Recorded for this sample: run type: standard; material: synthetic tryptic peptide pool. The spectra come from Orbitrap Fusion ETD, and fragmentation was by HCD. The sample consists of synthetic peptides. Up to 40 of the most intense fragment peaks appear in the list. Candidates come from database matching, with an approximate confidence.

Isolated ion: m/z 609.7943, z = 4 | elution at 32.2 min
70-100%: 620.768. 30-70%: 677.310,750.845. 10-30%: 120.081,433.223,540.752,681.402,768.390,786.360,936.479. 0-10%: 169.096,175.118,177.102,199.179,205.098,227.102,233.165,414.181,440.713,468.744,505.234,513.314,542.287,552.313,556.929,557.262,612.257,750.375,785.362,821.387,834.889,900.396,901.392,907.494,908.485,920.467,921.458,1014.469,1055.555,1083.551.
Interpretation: LLTHSSEPAFLC(+57.02)AEC(+57.02)GRGFQR 99%
Chemical formula: C104H162N32O32S2 | Share of listed intensity explained: 86% | Bond coverage: 10 of 20 | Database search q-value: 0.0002 | Observed mass: 2435.148 Da | Residues whose order the peaks leave open: L1-S5, S6-E7, C15-Q20
Labelled peaks:
120.081,imm(F)
169.096,PA internal
175.118,y1
177.102,GF-CO internal
199.179,a2
205.098,GF internal
227.102,EP internal
414.181,y10^3
433.223,b8^2
440.713,y7^2
468.744,b9^2
505.234,y8^2
540.752,y9^2
552.313,b5
556.929,y14^3
557.262,y14^3 iso1
612.257,y10-NH3^2
620.768,y10^2
677.310,y11^2
750.375,b7-H2O
750.845,y12^2
768.390,b7
786.360,y13^2
834.889,y14^2
908.485,a9
936.479,b9
1055.555,a10
1083.551,b10